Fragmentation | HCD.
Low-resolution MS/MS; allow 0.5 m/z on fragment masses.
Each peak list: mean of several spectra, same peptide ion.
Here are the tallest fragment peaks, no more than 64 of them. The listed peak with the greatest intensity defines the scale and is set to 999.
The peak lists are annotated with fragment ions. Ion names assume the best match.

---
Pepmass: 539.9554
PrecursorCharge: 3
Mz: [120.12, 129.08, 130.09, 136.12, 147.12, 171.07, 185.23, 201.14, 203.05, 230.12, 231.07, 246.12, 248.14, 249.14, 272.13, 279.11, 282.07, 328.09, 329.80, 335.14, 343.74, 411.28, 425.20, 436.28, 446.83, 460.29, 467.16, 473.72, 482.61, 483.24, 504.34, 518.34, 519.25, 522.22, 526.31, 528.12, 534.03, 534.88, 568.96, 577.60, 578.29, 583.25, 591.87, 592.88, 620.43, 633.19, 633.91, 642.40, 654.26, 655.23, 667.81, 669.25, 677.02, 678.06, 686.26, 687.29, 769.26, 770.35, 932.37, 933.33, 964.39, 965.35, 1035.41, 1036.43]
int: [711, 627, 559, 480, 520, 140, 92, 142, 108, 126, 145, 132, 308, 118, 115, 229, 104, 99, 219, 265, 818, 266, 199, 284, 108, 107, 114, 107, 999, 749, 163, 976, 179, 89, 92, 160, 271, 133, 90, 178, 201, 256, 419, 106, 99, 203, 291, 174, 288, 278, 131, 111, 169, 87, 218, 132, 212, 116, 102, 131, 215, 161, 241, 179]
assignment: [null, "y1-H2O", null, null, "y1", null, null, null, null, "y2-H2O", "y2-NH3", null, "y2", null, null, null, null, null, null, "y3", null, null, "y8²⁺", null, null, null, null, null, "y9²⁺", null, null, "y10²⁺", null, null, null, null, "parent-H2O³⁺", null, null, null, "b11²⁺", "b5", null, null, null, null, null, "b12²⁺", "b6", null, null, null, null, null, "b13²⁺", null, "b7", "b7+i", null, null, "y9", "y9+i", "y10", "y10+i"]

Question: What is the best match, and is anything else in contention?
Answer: QMLIPADSSIVQSTK
Certainty: probable, 90%
Runners-up: -

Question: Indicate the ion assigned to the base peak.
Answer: m/z 482.61 is identified as y9²⁺, representing the last 9 residues (DSSIVQSTK), charge 2+.

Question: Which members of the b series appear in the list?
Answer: b5, b6, b7, b11, b12 and b13.